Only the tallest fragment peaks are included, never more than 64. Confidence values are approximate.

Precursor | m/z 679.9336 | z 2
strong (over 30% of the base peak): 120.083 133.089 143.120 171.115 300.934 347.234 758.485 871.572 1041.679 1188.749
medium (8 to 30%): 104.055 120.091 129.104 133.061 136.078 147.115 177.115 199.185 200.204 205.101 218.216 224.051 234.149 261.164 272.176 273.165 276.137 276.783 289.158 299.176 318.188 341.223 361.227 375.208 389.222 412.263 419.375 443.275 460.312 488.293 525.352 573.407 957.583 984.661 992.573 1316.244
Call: VAFGLLGQLILSK - very high, 99%
Modifications: none | Monoisotopic mass: 1357.8333 Da | Mass error: +14.2 ppm | Matched intensity: 64%
Assignments: {"y7": 758.485, "y8": 871.572, "imm(F)": 120.083, "b2": 171.115, "y3": 347.234, "a2": 143.120, "y11": 1188.749, "y10": 1041.679, "b3": 318.188, "y2": 234.149, "y9": 984.661, "int. AFGL": 389.222, "y1": 147.115, "b4": 375.208, "int. FG": 205.101, "int. LLGQ": 412.263, "y1-H2O": 129.104, "int. LGQ": 299.176, "int. GLLG": 341.223, "y5": 573.407, "int. AFG": 276.137, "b5": 488.293}

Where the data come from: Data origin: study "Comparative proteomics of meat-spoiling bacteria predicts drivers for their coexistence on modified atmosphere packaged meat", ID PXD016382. Experimental condition: material: bacterial cells; medium: meat simulation medium; time: exponential growth phase. The enzyme used for digestion was trypsin. Precursors were fragmented using HCD; instrument: Q Exactive HF-X.